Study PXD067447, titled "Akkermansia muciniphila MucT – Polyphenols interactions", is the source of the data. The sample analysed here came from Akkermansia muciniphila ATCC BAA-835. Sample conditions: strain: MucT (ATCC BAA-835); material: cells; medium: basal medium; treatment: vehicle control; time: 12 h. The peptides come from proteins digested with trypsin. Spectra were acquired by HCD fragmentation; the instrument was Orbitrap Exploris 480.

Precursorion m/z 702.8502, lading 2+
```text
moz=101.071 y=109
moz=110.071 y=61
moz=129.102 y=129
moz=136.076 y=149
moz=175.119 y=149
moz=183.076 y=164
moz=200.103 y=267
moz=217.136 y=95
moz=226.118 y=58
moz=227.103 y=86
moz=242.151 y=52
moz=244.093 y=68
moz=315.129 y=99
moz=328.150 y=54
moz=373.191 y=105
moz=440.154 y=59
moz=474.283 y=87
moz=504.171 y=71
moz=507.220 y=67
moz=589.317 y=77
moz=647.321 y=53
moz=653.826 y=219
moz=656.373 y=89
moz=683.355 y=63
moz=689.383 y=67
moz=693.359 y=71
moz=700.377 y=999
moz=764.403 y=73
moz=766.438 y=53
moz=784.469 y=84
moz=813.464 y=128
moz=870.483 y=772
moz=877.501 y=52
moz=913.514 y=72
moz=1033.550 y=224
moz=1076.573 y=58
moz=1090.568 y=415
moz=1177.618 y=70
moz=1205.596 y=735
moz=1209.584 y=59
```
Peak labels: 175.12 [y1], 474.28 [y3], 700.38 [y5], 813.46 [y6], 870.48 [y7], 1033.55 [y8], 1090.57 [y9], 1205.60 [y10], 200.10 [b2], 315.13 [b3], 683.36 [y5-NH3], 183.08 [b2-NH3], 227.10 [internal PE], 244.09 [internal QD], 101.07 [immonium Q], 136.08 [immonium Y]
Candidate peptides: {"AQDGYGLPEWIR": "very high, 99%"}
Elemental formula: C64H93N17O19; Error: +1.8 ppm; Share of listed intensity explained: 71%; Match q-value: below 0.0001; Taxon: Akkermansia muciniphila; Stretches of unproven order: A1-Q2, P8-E9, W10-I11